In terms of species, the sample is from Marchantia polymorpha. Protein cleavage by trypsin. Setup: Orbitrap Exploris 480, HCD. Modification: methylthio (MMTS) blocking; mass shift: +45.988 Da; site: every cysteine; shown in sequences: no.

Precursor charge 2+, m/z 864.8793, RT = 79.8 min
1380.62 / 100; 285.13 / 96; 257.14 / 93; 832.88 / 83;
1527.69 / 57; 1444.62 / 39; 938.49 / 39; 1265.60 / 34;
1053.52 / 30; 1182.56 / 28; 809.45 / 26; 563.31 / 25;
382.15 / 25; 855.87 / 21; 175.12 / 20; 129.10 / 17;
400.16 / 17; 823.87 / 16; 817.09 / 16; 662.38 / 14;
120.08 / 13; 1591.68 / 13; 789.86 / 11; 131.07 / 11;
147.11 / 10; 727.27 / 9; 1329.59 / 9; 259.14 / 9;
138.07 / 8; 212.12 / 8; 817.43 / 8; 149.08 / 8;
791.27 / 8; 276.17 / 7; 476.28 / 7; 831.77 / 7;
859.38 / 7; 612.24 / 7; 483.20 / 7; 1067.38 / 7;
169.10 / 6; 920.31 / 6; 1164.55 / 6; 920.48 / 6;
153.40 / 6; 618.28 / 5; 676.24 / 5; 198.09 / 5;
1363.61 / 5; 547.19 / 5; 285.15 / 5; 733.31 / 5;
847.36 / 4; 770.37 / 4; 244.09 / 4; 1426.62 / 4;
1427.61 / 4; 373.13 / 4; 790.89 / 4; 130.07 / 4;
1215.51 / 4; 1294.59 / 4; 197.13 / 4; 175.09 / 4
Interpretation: HFDM[+15.9949]EDEFVSSITR
Conf.: 0.99
Modifications: oxidation on M4
Formula: C74H109N19O27S
Theoretical neutral mass: 1727.7461 Da
Intensity explained: 81%
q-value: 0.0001
Neutral mass: 1727.744 Da
Stretches of unproven order: S11-I12
Matched peaks:
- imm(F), 120.08
- y1, 175.12
- a2, 257.14
- y2-NH3, 259.14
- y2, 276.17
- b2, 285.13
- b3-H2O, 382.15
- b3, 400.16
- y4, 476.28
- b4-CH4SO, 483.20
- b4, 547.19
- y5, 563.31
- b5-CH4SO, 612.24
- y6, 662.38
- b5, 676.24
- b6-CH4SO, 727.27
- b6, 791.27
- y7, 809.45
- parent-CH4SO++, 832.88
- parent-H2O++, 855.87
- b7, 920.31
- y8-H2O, 920.48
- y8, 938.49
- y9, 1053.52
- b8, 1067.38
- y10-H2O, 1164.55
- y10, 1182.56
- y11-CH4SO, 1265.60
- y11, 1329.59
- y12-CH4SO, 1380.62
- y12-H2O, 1426.62
- y12-NH3, 1427.61
- y12, 1444.62
- y13-CH4SO, 1527.69
- y13, 1591.68